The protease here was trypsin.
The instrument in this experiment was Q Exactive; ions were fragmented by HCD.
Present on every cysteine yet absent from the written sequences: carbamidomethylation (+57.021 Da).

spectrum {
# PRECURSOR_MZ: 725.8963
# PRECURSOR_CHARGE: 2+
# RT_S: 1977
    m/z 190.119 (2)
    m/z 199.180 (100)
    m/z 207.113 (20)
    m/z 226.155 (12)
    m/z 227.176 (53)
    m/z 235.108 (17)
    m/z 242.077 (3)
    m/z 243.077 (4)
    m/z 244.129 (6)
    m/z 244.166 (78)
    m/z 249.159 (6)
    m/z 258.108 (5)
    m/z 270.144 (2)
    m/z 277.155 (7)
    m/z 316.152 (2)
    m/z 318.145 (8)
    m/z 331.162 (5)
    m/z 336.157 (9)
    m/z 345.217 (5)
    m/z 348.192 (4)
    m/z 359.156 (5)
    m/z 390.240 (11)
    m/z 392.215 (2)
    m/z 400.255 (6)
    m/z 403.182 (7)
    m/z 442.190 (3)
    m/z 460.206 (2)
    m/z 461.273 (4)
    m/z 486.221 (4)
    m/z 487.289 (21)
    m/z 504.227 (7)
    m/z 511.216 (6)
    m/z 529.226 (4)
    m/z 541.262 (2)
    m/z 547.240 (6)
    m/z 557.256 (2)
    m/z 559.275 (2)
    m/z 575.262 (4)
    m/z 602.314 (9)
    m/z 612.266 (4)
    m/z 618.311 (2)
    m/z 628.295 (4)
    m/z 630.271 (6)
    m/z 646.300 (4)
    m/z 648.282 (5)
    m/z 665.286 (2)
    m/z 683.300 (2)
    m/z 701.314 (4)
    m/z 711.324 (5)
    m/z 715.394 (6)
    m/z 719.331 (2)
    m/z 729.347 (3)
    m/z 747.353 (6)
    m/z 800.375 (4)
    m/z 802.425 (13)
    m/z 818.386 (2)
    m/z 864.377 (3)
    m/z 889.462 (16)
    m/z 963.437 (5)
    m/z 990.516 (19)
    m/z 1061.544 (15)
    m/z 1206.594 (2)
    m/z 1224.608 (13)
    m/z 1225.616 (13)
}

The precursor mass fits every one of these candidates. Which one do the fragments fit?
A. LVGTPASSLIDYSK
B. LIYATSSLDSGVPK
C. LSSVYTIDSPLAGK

Answer B: LIYATSSLDSGVPK. The b and y ions that match come to 0 for A, 13 for B and 0 for C.

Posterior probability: 0.99
Fragment assignments: 199.180: a2+, 207.113: internal YA-CO, 226.155: y2-H2O+, 227.176: b2+, 235.108: internal YA, 244.129: internal SGV, 244.166: y2+, 249.159: internal IY-CO, 277.155: internal IY, 316.152: internal SLD, 318.145: internal YAT-H2O, 336.157: internal YAT, 348.192: internal IYA, 359.156: internal DSGV, 390.240: b3+, 400.255: y4+, 403.182: internal SSLD, 461.273: b4+, 487.289: y5+, 602.314: y6+, 715.394: y7+, 802.425: y8+, 889.462: y9+, 990.516: y10+, 1061.544: y11+, 1206.594: y12-H2O+, 1224.608: y12+, 1225.616: y12+ 13C